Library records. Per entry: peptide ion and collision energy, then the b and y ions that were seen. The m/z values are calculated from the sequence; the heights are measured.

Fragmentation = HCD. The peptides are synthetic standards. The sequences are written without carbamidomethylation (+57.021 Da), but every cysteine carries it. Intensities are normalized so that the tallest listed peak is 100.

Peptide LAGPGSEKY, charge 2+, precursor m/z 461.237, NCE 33
182.081 22 y1
185.128 60 b2
242.150 14 b3
310.176 31 y2
340.666 55 y6 2+
369.177 19 y7 2+
439.219 10 y3
526.251 12 y4
583.272 39 y5
680.325 39 y6
737.346 100 y7
808.384 62 y8

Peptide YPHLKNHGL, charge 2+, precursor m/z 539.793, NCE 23
189.123 1 y2
261.123 3 b2
398.182 2 b3
409.735 100 y7 2+
445.735 5 b7 2+
458.262 12 y8 2+
474.246 4 b8 2+
511.266 2 b4
568.320 3 y5
681.404 4 y6
818.463 6 y7

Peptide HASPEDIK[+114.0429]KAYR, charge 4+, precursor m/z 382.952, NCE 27
175.119 10 y1
197.098 1 b4 2+
209.103 35 b2
261.619 4 b5 2+
269.161 2 y4 2+
296.135 100 b3
298.184 3 y6 3+
319.132 1 b6 2+
336.526 2 y7 3+
338.182 15 y2
390.230 40 y5 2+
393.188 12 b4
409.219 35 y3
411.891 4 y9 3+
446.772 30 y6 2+
504.285 77 y7 2+
522.231 12 b5
537.314 54 y4
568.807 12 y8 2+
617.333 1 y9 2+
637.258 18 b6
750.342 2 b7
779.452 14 y5

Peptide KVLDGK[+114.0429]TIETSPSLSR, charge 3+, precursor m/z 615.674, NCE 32
175.119 6 y1
228.171 6 b2
262.151 4 y2
280.164 31 y5 2+
323.680 3 y6 2+
341.255 9 b3
375.235 3 y3
428.748 3 b7 2+
456.282 13 b4
462.267 17 y4
513.303 3 b5
549.811 3 b9 2+
559.320 100 y5
646.352 48 y6
666.859 2 y11 2+
747.400 83 y7
755.441 10 b6
809.426 3 y14 2+
856.489 14 b7
876.442 87 y8
969.573 5 b8
989.526 19 y9
1090.574 18 y10
1098.615 4 b9

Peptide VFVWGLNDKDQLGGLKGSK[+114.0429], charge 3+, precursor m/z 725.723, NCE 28
247.144 84 b2
261.156 7 y1
346.213 25 b3
348.188 4 y2
352.208 2 y6 2+
380.719 1 y7 2+
405.209 8 y3
437.261 2 y8 2+
501.291 2 y9 2+
532.292 6 b4
533.304 8 y4
589.313 3 b5
622.852 3 y11 2+
646.388 5 y5
651.828 5 b11 2+
680.365 3 y12 2+
703.410 13 y6
737.386 16 y13 2+
760.431 42 y7
793.928 20 y14 2+
822.439 73 y15 2+
873.515 12 y8
915.479 100 y16 2+
965.013 57 y17 2+
1001.574 2 y9
1038.547 9 y18 2+
1116.601 5 y10
1174.589 3 b10
1302.648 6 b11

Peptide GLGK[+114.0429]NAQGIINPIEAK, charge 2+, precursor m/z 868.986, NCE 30
147.113 11 y1
171.113 7 b2
218.150 29 y2
228.134 5 b3
347.193 30 y3
460.277 4 y4
470.272 30 b4
533.804 2 b10 2+
557.329 100 y5
584.315 15 b5
655.352 19 b6
671.372 58 y6
755.423 11 y13 2+
783.411 19 b7
783.934 19 y14 2+
784.456 44 y7
840.476 8 y15 2+
897.540 13 y8
953.516 13 b9
954.562 81 y9
1066.600 22 b10
1082.620 37 y10
1153.658 41 y11
1180.643 20 b11
1267.700 45 y12
1519.823 4 b14